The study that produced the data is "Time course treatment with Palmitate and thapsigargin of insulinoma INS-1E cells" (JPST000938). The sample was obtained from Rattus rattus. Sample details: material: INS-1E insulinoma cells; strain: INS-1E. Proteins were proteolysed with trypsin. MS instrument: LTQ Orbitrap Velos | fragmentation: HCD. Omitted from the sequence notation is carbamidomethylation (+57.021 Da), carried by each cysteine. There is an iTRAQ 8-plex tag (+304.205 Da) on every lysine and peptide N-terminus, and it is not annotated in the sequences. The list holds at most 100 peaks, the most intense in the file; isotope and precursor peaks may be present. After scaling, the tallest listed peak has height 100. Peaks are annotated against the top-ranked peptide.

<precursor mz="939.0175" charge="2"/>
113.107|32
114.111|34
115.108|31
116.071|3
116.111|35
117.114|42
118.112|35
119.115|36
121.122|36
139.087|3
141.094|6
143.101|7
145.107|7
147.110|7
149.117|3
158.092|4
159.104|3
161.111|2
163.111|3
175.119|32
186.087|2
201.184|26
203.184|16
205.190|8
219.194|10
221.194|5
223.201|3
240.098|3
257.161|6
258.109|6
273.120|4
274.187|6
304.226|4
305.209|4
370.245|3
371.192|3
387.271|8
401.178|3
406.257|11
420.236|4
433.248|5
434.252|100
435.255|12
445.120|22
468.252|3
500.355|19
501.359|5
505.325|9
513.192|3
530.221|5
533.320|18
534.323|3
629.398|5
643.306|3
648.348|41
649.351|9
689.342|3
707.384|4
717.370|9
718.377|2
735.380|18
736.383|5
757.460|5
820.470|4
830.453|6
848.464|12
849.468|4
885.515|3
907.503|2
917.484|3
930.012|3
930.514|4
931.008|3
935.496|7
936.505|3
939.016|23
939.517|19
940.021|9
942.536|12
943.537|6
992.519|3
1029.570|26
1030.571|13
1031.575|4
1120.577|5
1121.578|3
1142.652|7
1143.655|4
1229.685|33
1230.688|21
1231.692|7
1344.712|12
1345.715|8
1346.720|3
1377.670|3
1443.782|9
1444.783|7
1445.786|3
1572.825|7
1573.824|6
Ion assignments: 434.252 [b1] | 117.114 [tag reporter] | 648.348 [b3] | 119.115 [tag reporter] | 121.122 [tag reporter] | 118.112 [tag reporter] | 116.111 [tag reporter] | 114.111 [tag reporter] | 1229.685 [y11] | 113.107 [tag reporter] | 175.119 [y1] | 115.108 [tag reporter] | 1029.570 [y9] | 939.016 [precursor++] | 1230.688 [y11 13C] | 500.355 [y4] | 939.517 [precursor++ 13C] | 533.320 [b2] | 735.380 [b4] | 1030.571 [y9 13C] | 942.536 [y8] | 435.255 [b1 13C] | 1344.712 [y12] | 848.464 [b5] | 406.257 [a1] | 1443.782 [y13] | 649.351 [b3 13C] | 505.325 [a2] | 717.370 [b4-H2O] | 940.021 [precursor++ 13C2] | 1345.715 [y12 13C] | 387.271 [y3] | 1142.652 [y10] | 1444.783 [y13 13C] | 1231.692 [y11 13C2] | 935.496 [b6] | 830.453 [b5-H2O] | 274.187 [y2] | 943.537 [y8 13C] | 258.109 [internal-QE] | 257.161 [y2-NH3] | 757.460 [y6] | 1120.577 [b8] | 501.359 [y4 13C] | 629.398 [y5] | 736.383 [b4 13C] | 1143.655 [y10 13C] | 305.209 [whole tag] | 273.120 [internal-SGQ] | 158.092 [y1-NH3] | 1031.575 [y9 13C2] | 849.468 [b5 13C] | 820.470 [a5] | 707.384 [a4] | 930.514 [precursor-H2O++ 13C] | 534.323 [b2 13C] | 371.192 [internal-QEI] | 930.012 [precursor-H2O++] | 917.484 [b6-H2O] | 936.505 [b6 13C] | 992.519 [b7] | 240.098 [internal-QE-H2O] | 1346.720 [y12 13C2] | 370.245 [y3-NH3] | 885.515 [y7] | 1121.578 [b8 13C] | 1445.786 [y13 13C2] | 401.178 [internal-SGQQ] | 931.008 [precursor-H2O++ 13C2] | 1377.670 [b10] | 186.087 [internal-GQ] | 718.377 [b4-H2O 13C] | 907.503 [a6]
Peptide matches:
* EVDSISGQQEIIVR (confidence 99%)
Mods: only the fixed ones; Formula: C73[13C]7H137N22[15N]O28